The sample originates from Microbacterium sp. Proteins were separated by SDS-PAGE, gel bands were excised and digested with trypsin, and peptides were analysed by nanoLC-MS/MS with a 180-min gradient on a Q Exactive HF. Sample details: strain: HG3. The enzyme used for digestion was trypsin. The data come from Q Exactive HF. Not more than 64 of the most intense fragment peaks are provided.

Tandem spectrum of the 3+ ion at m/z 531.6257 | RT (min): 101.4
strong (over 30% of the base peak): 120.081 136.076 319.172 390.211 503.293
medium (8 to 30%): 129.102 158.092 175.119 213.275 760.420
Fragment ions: 175.119: y1 +R; 319.172: y3 +GS; 390.211: y4 +A; 503.293: y5 +I; 158.092: y1-NH3; 136.076: Imm-Y
Peptide: QLYSLDLGSLIAGSR, probability 90%
Mods: none
Molecular formula: C70H117N19O23
Error: -1.1 ppm
Share of listed intensity explained: 75%
Backbone bonds with an ion: 4 of 14
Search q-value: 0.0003
Order not shown by the fragments: Q1-L10, G13-S14